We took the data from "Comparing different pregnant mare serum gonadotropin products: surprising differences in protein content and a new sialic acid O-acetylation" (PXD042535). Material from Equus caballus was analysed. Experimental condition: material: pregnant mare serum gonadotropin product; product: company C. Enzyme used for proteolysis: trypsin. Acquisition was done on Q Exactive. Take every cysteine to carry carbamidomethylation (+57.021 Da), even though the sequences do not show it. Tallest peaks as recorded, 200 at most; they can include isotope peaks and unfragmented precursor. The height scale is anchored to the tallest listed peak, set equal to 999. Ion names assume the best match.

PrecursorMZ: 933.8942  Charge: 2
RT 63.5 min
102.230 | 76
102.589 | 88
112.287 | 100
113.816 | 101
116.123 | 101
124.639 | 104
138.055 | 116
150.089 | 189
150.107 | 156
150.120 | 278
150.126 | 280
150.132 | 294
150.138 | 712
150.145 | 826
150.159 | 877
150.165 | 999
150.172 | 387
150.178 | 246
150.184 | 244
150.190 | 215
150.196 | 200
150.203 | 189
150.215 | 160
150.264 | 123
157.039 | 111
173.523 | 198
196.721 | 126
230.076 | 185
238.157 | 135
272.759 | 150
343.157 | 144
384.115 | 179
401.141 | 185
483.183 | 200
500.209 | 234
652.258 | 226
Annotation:
y5: 652.258
b2 +DN: 230.076
b4 +GN: 401.141
b5 +V: 500.209
b4-NH3: 384.115
b5-NH3: 483.183
Ranking:
1. DNGNVLCDDVICEDTK (0.80)
Observed mass: 1865.774 Da